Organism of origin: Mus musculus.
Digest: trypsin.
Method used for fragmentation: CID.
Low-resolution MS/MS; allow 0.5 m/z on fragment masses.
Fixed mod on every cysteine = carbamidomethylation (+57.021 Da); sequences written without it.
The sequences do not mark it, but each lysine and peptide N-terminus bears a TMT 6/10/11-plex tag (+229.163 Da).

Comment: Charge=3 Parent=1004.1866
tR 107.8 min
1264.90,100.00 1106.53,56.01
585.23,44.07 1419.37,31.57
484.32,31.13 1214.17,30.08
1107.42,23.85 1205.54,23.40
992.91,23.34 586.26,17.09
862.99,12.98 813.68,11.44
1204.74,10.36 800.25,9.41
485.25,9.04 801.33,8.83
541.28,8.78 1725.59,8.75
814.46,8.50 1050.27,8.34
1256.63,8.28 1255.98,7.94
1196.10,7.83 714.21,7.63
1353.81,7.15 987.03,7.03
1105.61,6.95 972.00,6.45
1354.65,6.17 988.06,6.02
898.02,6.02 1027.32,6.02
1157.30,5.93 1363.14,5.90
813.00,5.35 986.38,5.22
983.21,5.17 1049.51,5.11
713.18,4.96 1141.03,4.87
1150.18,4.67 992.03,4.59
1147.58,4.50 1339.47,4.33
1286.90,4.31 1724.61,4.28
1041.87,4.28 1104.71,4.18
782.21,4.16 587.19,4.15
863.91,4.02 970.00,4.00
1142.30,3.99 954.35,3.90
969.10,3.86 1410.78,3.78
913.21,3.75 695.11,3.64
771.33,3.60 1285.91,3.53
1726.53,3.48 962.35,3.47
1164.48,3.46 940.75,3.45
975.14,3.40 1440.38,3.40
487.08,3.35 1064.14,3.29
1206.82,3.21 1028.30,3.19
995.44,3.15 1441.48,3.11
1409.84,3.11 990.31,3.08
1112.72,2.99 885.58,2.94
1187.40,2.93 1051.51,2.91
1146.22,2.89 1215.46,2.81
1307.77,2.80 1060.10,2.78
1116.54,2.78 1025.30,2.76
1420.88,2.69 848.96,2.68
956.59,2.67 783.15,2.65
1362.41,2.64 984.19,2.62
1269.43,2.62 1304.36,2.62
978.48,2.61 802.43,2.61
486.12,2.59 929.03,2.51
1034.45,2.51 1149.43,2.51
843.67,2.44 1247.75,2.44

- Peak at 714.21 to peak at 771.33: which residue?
  The gap amounts to 57.12; the matching residue is glycine (G) at residue mass 57.02.

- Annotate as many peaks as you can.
  y4 at 484.32; y5 at 585.23; y6 at 713.18; y7 at 800.25; y9 at 1027.32; y21(2+) at 1205.54; b3 at 487.08; b5 at 714.21; b6 at 771.33; b8 at 986.38; b13(2+) at 813.68; b14 at 1724.61; b14(2+) at 862.99; b16(2+) at 992.91; b18(2+) at 1106.53; b20-H2O(2+) at 1204.74; y4 isotope at 485.25; y5 isotope at 586.26; y9 isotope at 1028.30

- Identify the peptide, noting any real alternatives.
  {"GLSNLGNTCFFNAVMQNLSQTPVLR": "near certain"}

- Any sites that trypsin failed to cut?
  No missed cleavages.

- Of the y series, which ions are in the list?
  y4, y5, y6, y7, y9 and y21.

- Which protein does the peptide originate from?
  Ubiquitin carboxyl-terminal hydrolase 16 (Usp16, Q99LG0), residues 196 to 220.

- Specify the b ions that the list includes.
  b3, b5, b6, b8, b13, b14, b16 and b18.